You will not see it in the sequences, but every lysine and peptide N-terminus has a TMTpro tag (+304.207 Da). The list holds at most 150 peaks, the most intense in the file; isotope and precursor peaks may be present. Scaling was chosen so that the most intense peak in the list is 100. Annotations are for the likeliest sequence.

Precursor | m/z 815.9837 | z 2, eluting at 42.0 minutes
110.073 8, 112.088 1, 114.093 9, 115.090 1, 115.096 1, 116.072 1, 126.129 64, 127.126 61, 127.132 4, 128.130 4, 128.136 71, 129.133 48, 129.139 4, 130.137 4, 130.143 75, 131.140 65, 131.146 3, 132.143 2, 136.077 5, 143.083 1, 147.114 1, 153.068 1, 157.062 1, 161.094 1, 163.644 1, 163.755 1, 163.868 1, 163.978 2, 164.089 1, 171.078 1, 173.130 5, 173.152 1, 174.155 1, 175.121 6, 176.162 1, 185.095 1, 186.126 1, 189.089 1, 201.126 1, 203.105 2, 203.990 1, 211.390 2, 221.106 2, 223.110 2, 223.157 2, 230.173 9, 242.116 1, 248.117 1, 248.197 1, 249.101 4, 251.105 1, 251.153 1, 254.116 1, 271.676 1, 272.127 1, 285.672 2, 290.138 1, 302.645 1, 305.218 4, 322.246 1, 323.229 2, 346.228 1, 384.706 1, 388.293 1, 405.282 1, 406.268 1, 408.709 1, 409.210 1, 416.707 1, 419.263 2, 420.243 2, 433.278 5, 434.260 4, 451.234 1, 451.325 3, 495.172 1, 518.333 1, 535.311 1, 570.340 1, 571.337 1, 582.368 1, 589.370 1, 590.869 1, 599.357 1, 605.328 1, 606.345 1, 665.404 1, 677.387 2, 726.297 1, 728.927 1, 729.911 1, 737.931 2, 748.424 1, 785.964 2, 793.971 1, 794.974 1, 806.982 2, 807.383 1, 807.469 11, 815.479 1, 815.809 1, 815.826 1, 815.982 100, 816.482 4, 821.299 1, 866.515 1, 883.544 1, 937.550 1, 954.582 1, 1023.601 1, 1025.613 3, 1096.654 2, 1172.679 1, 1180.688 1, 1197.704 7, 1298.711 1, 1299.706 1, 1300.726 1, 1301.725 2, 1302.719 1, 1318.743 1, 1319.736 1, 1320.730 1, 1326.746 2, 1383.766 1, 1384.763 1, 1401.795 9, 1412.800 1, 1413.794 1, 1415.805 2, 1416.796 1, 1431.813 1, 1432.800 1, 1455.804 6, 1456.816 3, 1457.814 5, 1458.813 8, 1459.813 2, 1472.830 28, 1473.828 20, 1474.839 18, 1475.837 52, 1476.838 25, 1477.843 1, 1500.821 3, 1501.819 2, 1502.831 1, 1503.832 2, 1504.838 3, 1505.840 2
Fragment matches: 175.121 -> y1 +R | 451.234 -> y3 +FE | 883.544 -> y4 +K | 954.582 -> y5 +A | 1025.613 -> y6 +A | 1096.654 -> y7 +A | 1197.704 -> y8 +T | 599.357 -> y8^2 | 434.260 -> b1 +E | 535.311 -> b2 +T | 606.345 -> b3 +A | 677.387 -> b4 +A | 748.424 -> b5 +A | 590.869 -> b6^2 +K | 728.927 -> b8^2 +FE | 866.515 -> y4-17 | 937.550 -> y5-17 | 1180.688 -> y8-17 | 406.268 -> a1 | 806.982 -> parent-18^2 | 807.469 -> parent-17^2 | 815.982 -> parent^2 | 112.088 -> imm R-17 | 305.218 -> cleaved tag | 126.129 -> tag reporter | 127.126 -> tag reporter | 127.132 -> tag reporter | 128.130 -> tag reporter | 128.136 -> tag reporter | 129.133 -> tag reporter | 129.139 -> tag reporter | 130.137 -> tag reporter | 130.143 -> tag reporter | 131.140 -> tag reporter | 131.146 -> tag reporter | 132.143 -> tag reporter | 816.482 -> parent^2+i
Proposed peptides:
- ETAAAKFER - 0.99
Monoisotopic mass: 1629.9336 Da
Precursor error: +11.8 ppm
Bonds covered: 7 of 8
Protein's organism: Bos taurus
Neutral mass: 1629.953 Da

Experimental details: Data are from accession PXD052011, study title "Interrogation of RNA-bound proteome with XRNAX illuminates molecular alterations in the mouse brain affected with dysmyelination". organism=Mus musculus. The digesting enzyme was trypsin. Fragmentation: HCD; instrument: Q Exactive HF-X.